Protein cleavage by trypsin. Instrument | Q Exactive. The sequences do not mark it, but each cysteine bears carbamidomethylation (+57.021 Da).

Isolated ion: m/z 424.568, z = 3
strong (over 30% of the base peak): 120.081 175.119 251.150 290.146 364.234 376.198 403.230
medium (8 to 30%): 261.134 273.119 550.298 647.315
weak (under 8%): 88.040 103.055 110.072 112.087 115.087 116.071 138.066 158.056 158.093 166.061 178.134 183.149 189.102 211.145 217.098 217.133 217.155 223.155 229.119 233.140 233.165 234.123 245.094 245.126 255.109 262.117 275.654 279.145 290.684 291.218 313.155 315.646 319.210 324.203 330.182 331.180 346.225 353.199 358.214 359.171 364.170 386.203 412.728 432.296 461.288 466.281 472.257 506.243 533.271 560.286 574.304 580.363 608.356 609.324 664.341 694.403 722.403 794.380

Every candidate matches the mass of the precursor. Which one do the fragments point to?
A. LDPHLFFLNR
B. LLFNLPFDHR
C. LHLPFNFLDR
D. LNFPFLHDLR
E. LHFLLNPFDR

LHLPFNFLDR (C). Ion types: b and y; matched: 2 for A, 1 for B, 11 for C, 3 for D and 3 for E.

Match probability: 99%
Matched peaks:
88.040 → imm. D
110.072 → imm. H
112.087 → imm. R-NH3
120.081 → imm. F
158.093 → y(1)-NH3
175.119 → y(1)
183.149 → int(LP-CO)
211.145 → int(LP)
223.155 → a(2)
229.119 → int(LD)
233.140 → b(2)-H2O
234.123 → int(FN-CO)
251.150 → b(2)
262.117 → int(FN)
273.119 → y(2)-NH3
275.654 → y(4)++
290.146 → y(2)
346.225 → b(3)-H2O
358.214 → int(LPF)
359.171 → int(PFN)
364.234 → b(3)
386.203 → y(3)-NH3
403.230 → y(3)
461.288 → b(4)
472.257 → int(LPFN)
506.243 → int(PFNF)
533.271 → y(4)-NH3
550.298 → y(4)
580.363 → a(5)
608.356 → b(5)
647.315 → y(5)-NH3
664.341 → y(5)
694.403 → a(6)
722.403 → b(6)
794.380 → y(6)-NH3